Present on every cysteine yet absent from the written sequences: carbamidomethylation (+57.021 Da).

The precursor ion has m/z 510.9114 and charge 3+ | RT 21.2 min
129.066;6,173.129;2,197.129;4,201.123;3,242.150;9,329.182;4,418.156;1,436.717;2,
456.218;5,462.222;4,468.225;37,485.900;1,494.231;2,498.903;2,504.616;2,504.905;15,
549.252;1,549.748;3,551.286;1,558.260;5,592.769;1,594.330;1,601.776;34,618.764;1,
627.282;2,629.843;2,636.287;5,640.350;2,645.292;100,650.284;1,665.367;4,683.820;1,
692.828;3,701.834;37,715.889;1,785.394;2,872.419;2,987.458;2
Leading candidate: GALSSQDSPHFQEK
Match probability: 99%
Modified residues: none; Elemental formula: C65H99N19O24; Calculated monoisotopic mass: 1529.7110 Da; Precursor mass error: +0.9 ppm; Intensity explained: 89%; Backbone bonds with an ion: 8 of 13; Precursor neutral mass: 1529.712 Da; Order not shown by the fragments: G1-A2, P9-H10, F11-K14
Matched peaks:
- 551.29: y4
- 785.39: y6
- 872.42: y7
- 436.72: y7++
- 987.46: y8
- 494.23: y8++
- 558.26: y9++
- 601.78: y10++
- 645.29: y11++
- 701.83: y12++
- 468.23: y12+++
- 129.07: b2
- 242.15: b3
- 329.18: b4
- 549.25: y9-H2O++
- 549.75: y9-NH3++
- 592.77: y10-H2O++
- 636.29: y11-H2O++
- 692.83: y12-H2O++
- 504.91: prec-H2O+++
- 173.13: int. LS-CO
- 201.12: int. LS
- 418.16: int. SSQD

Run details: The sample: run type: standard. Peptide fragmentation: HCD. The sample consists of synthetic peptides.